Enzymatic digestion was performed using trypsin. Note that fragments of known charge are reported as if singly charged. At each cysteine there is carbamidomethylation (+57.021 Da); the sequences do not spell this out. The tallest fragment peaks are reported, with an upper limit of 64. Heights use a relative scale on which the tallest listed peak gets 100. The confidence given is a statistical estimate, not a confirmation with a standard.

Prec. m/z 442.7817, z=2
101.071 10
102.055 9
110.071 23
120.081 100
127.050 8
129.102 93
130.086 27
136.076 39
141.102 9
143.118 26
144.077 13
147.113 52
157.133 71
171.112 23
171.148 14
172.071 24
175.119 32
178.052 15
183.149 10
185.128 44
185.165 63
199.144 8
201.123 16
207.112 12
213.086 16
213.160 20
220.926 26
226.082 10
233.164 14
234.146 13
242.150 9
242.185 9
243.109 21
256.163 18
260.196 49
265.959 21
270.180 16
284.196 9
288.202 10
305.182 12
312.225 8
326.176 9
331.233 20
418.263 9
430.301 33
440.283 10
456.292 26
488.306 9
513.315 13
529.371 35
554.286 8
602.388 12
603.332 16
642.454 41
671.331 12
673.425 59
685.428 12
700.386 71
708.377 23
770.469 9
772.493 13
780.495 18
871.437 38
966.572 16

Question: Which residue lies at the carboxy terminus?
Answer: Lysine (K).

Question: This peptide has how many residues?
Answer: It contains 9 residues.

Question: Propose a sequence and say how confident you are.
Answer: NGALVVALK
Confidence: 99%

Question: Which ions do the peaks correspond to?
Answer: 129.102 = y1-H2O, 130.086 = y1-NH3, 144.077 = a2, 147.113 = y1, 172.071 = b2, 226.082 = b3-NH3, 242.150 = GAL internal, 242.185 = y2-H2O, 243.109 = b3, 260.196 = y2, 270.180 = VVA internal, 284.196 = ALV internal, 312.225 = LVV internal, 331.233 = y3, 430.301 = y4, 529.371 = y5, 642.454 = y6

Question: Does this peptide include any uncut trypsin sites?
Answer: No missed cleavages.